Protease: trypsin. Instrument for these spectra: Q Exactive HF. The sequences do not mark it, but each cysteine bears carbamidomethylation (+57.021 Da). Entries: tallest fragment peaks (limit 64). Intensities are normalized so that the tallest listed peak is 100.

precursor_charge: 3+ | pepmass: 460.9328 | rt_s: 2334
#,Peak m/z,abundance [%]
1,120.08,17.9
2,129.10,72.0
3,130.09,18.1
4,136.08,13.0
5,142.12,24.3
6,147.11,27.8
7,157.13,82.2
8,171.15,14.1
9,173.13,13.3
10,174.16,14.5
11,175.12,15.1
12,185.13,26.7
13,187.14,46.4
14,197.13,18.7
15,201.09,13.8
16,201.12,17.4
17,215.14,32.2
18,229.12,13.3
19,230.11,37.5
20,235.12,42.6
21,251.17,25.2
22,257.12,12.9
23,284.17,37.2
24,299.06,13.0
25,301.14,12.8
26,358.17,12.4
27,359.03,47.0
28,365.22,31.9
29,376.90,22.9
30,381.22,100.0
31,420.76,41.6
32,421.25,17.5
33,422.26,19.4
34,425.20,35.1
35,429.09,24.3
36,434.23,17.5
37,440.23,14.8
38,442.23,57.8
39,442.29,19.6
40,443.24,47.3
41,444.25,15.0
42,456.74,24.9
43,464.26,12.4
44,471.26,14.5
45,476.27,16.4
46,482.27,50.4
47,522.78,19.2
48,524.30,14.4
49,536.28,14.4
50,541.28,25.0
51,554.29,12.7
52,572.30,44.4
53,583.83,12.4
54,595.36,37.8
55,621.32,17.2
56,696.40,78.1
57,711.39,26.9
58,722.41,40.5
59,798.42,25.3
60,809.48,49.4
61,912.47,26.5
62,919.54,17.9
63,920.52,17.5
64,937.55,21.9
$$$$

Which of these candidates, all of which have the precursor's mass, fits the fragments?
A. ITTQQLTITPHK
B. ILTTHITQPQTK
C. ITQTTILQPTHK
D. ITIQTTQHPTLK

ITTQQLTITPHK (A). Count of matched b and y ions: 12 for A, 1 for B, 7 for C and 4 for D.

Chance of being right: 99%
Labelled peaks: y3+ = 381.22, y6+ = 696.40, y1-H2O+ = 129.10, y4+ = 482.27, y7+ = 809.48, a2+ = 187.14, b5+ = 572.30, y5+ = 595.36, y2+ = 284.17, b2+ = 215.14, y1+ = 147.11, y8+ = 937.55, b2-H2O+ = 197.13, y1-NH3+ = 130.09, y8-H2O+ = 919.54, y8-NH3+ = 920.52, b4+ = 444.25, TQQL internal = 471.26, y9-H2O++ = 524.30, b5-H2O+ = 554.29, TQQ internal = 358.17, y4-H2O+ = 464.26, y10++ = 583.83